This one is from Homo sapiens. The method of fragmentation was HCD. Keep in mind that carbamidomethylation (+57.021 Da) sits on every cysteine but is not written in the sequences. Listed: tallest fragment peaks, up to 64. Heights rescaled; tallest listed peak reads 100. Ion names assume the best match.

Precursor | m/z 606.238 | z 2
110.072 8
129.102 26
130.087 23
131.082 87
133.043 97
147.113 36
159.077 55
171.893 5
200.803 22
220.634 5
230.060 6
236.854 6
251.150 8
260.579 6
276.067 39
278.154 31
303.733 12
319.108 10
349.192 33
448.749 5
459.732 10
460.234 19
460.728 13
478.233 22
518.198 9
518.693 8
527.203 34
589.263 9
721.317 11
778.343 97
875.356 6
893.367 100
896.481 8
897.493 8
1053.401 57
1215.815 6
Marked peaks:
- y1, 147.113
- y2, 278.154
- y3, 349.192
- y4, 478.233
- y6, 721.317
- y7, 778.343
- y8, 893.367
- y9, 1053.401
- y9 2+, 527.203
- b2, 159.077
- b3, 319.108
- y1-H2O, 129.102
- y1-NH3, 130.087
- y5-H2O, 589.263
- y8-H2O, 875.356
- y9-H2O 2+, 518.198
- y9-NH3 2+, 518.693
- a2, 131.082
- internal CD, 276.067
- imm C(cam), 133.043
Assignment: SACDGNEEAMK
Posterior probability: 0.99
Runners-up: n/a
Mods: only the fixed ones
Chemical formula: C45H74N14O21S2
Calculated mass: 1210.4594 Da
Observed mass: 1210.461 Da